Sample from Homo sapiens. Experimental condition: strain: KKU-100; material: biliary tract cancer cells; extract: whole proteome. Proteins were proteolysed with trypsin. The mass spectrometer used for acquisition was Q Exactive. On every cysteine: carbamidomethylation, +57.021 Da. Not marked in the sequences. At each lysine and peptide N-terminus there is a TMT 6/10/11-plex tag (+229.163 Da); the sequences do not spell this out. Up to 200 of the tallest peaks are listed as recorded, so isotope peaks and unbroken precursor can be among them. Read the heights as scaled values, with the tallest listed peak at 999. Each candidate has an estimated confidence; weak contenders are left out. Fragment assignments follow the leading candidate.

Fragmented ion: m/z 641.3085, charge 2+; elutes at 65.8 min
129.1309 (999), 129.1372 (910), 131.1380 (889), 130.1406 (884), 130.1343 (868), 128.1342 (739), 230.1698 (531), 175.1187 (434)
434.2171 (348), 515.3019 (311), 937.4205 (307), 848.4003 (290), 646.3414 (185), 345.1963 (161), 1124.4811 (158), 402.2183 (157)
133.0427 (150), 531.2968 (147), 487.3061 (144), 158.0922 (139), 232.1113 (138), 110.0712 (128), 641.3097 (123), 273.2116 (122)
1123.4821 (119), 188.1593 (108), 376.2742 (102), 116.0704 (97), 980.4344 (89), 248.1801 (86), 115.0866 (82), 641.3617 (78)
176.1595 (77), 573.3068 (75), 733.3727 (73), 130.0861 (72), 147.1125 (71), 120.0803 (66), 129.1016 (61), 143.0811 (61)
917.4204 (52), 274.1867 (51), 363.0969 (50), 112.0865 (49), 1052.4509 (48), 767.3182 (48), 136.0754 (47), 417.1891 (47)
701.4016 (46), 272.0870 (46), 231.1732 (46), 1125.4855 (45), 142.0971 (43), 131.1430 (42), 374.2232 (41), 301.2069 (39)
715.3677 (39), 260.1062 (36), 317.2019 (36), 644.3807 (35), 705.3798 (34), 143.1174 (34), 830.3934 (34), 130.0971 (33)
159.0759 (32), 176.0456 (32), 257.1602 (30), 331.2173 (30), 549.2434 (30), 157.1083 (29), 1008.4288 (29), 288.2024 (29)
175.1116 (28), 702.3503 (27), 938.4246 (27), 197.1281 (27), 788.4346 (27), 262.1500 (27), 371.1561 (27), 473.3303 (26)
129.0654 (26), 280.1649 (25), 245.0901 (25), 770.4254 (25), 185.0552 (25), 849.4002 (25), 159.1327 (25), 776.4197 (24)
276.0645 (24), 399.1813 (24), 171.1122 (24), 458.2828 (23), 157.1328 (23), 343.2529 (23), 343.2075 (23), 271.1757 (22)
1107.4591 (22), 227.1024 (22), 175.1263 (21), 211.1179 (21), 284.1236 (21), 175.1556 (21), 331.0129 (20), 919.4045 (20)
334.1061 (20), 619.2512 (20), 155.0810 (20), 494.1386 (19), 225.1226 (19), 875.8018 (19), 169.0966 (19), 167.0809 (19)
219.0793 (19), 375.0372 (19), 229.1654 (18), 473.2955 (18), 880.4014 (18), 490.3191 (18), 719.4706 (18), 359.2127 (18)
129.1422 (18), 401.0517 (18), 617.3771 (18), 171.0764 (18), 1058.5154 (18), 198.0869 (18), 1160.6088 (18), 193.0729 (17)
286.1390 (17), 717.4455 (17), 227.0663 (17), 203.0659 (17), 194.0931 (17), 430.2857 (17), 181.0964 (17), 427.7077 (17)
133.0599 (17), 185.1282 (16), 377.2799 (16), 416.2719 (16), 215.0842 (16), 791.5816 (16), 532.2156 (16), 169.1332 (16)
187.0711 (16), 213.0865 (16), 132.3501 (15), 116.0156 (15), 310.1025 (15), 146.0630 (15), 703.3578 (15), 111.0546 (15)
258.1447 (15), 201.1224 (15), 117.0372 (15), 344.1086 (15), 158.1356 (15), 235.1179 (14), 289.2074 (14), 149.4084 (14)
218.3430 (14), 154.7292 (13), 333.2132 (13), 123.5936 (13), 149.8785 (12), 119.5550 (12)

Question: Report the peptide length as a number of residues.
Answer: 9 residues in total.

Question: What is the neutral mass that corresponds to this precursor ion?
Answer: Take the m/z, subtract 1.00728, multiply what remains by 2, and you get 1280.602 Da.

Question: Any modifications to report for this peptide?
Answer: No modification to report.

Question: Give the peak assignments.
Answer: 175.12 (y1 +R); 274.19 (y2 +V); 434.22 (y3 +C); 549.24 (y4 +D); 767.32 (y6 +MS); 880.40 (y7 +L); 937.42 (y8 +G); 345.20 (b1 +D); 402.22 (b2 +G); 515.30 (b3 +L); 646.34 (b4 +M); 733.37 (b5 +S); 848.40 (b6 +D); 1008.43 (b7 +C); 157.11 (y1-H2O); 158.09 (y1-NH3); 257.16 (y2-NH3); 417.19 (y3-NH3); 532.22 (y4-NH3); 619.25 (y5-NH3); 919.40 (y8-H2O); 715.37 (b5-H2O); 830.39 (b6-H2O); 317.20 (a1); 374.22 (a2); 487.31 (a3); 705.38 (a5); 980.43 (a7); 641.31 (precursor(2+)); 143.12 (internal GL-CO); 171.11 (internal GL); 185.06 (internal SD-H2O); 203.07 (internal SD); 219.08 (internal MS); 232.11 (internal CV-CO); 260.11 (internal CV); 276.06 (internal DC); 334.11 (internal MSD); 363.10 (internal SDC); 494.14 (internal MSDC); 112.09 (imm R-NH3); 133.04 (imm C(cam)); 230.17 (cleaved tag); 128.13 (tag reporter); 129.13 (tag reporter); 129.14 (tag reporter); 129.14 (tag reporter); 130.13 (tag reporter); 130.14 (tag reporter); 131.14 (tag reporter); 131.14 (tag reporter); 231.17 (cleaved tag iso1); 849.40 (b6 iso1); 938.42 (y8 iso1)

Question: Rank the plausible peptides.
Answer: DGLMSDCVR
Confidence: high, 99%

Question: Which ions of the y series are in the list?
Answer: y1, y2, y3, y4, y6, y7 and y8.

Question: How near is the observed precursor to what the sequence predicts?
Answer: Calc. m/z 641.3101, error -2.5 ppm.